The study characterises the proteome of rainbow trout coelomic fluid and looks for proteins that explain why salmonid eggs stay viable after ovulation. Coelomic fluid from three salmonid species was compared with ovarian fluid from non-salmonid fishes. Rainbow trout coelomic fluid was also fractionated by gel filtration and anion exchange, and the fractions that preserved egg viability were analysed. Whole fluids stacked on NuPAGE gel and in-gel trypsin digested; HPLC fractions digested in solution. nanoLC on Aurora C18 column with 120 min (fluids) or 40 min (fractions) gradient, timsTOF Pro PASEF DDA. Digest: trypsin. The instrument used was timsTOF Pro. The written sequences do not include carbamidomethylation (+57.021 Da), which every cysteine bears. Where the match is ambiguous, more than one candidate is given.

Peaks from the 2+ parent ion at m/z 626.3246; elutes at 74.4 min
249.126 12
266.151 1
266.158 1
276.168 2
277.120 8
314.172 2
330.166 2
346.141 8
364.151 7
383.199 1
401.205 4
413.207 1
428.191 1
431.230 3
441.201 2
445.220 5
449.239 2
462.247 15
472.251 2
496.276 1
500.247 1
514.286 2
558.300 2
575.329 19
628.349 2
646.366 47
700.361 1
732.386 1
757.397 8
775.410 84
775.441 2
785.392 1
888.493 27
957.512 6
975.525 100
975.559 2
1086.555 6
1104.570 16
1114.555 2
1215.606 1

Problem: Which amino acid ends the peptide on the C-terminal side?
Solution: R (arginine).

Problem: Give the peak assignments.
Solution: 276.17 y2, 462.25 y3, 575.33 y4, 646.37 y5, 775.41 y6, 888.49 y7, 975.53 y8, 1104.57 y9, 277.12 b2, 364.15 b3, 445.22 y3-NH3, 558.30 y4-NH3, 757.40 y6-H2O, 957.51 y8-H2O, 1086.56 y9-H2O, 346.14 b3-H2O, 249.13 a2, 314.17 internal-IEA, 330.17 internal-ESI, 401.21 internal-SIEA, 500.25 internal-EALW

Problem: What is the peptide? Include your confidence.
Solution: FESIEALWTR
Est. probability: 99%

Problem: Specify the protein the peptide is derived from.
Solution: Vitellogenin-2-like (LOC116055329, A0A8D0ADA5, Sander lucioperca), residues 340 to 349; the same sequence is also encoded elsewhere (other genes: 6).

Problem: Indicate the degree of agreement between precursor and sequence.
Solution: We calculate m/z 626.3220, so the error is +4.1 ppm.